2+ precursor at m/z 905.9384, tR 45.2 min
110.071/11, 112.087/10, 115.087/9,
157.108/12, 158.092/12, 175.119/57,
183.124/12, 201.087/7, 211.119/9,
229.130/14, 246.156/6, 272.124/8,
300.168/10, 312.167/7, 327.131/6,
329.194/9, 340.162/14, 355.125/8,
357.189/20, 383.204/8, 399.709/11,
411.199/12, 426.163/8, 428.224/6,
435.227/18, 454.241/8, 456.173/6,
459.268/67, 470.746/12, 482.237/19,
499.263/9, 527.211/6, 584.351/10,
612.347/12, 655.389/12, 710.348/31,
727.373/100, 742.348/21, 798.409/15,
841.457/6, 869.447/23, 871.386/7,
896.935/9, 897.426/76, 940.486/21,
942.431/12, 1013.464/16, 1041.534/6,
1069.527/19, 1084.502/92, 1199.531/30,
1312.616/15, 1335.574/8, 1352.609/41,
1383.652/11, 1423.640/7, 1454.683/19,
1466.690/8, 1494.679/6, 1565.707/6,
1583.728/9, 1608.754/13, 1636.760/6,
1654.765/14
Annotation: b7 727.37, y12 1084.50, p-NH3^2 897.43, y5 459.27, y1 175.12, b14 1352.61, b7-NH3 710.35, y13 1199.53, b9 869.45, y8 742.35, b10 940.49, b3 357.19, y16 1454.68, b5-NH3 482.24, b11 1069.53, b9^2 435.23, y11 1013.46, y14 1312.62, b8 798.41, b3-NH3 340.16, y18 1654.77, y2-NH3 229.13, a18 1608.75, b4-NH3 411.20, y10 942.43, b6 612.35, b10^2 470.75, y1-H2O 157.11, y1-NH3 158.09, y15 1383.65, immonium R-NH3 112.09, a6 584.35, y3-NH3 300.17, b5 499.26, p-H2O^2 896.94, y17 1583.73, b2-NH3 211.12, a3 329.19, b14-NH3 1335.57, internal AD[-18.0106]DA 355.13, internal AEA 272.12, a16 1466.69, internal AE 201.09, y9 871.39, b15 1423.64, y2 246.16, b17 1565.71, a9 841.46, a11 1041.53, b16 1494.68, b18 1636.76, b4 428.22
Candidate sequences:
1. RAEAAIDAAAEAD[-18.0106]DAAAAR 0.45
2. RAEAAIDAAAEADD[-18.0106]AAAAR 0.45
Positional isomers that this scan does not fully resolve.
Precursor neutral mass: 1809.862 Da

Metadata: Species: Haloferax volcanii. Nickel-chelating Sepharose affinity eluates dialyzed, trypsin digested, C18 desalted; nanoLC on 50 cm C18 column, Orbitrap Velos Pro, data-dependent CID or HCD MS/MS; Proteome Discoverer SEQUEST search. Conditions of this sample: material: cytoplasmic extract, nickel affinity eluate; extract: His6-tag co-affinity isolation, tryptic digest. Proteolysis: trypsin. Fragmentation: HCD; instrument: LTQ Orbitrap Velos.